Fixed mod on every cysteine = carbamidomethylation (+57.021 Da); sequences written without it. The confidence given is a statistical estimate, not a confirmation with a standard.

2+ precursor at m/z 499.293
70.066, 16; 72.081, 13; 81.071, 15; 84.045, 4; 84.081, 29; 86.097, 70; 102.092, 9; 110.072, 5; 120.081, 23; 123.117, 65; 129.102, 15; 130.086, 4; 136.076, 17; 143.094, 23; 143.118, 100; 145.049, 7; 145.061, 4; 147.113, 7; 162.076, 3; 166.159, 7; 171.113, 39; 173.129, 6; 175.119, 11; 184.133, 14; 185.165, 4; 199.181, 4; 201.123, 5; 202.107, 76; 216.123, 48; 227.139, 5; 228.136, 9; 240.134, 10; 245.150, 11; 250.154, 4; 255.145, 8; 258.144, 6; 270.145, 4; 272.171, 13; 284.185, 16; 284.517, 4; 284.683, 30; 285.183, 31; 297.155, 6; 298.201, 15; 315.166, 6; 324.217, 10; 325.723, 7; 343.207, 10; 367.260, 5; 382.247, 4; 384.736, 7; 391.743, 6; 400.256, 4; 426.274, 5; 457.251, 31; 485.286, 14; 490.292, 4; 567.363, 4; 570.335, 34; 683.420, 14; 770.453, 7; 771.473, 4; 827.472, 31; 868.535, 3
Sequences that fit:
1. GLGSLLNAPR (99%)
Chemical formula: C43H76N14O13 | Theoretical neutral mass: 996.5716 Da | Cleavages seen: 8 of 9 | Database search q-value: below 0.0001 | From protein: Uncharacterized protein (Esi_0021_0023, D7FR29) | Observed mass: 996.571 Da | Order not fixed by the main ion series: G1-L2
Interpreted peaks: 175.119 is y1, 272.171 is y2, 343.207 is y3, 457.251 is y4, 570.335 is y5, 683.420 is y6, 770.453 is y7, 827.472 is y8, 171.113 is b2, 228.136 is b3, 315.166 is b4, 255.145 is y2-17, 297.155 is b4-18, 143.118 is a2, 490.292 is p-18^2, 145.061 is internal GS, 173.129 is internal SL-28, 201.123 is internal SL, 240.134 is internal LGS-18, 258.144 is internal LGS, 70.066 is imm. P, 86.097 is imm. L/I

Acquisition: Organism of origin: Ectocarpus siliculosus. The study surveys histone post-translational modifications in the brown alga Ectocarpus by mass spectrometry of gel-purified histones. It combines this census with ChIP-seq and RNA-seq of sporophyte and gametophyte generations to relate histone marks to generation-biased gene expression. The deposited runs are identification runs. Experimental condition: strain: Ec32; material: histones from isolated nuclei; extract: acid-extracted histones, SDS-PAGE gel band, protease digest. Proteins were digested with trypsin. How were the spectra acquired? On Q Exactive HF-X, using HCD.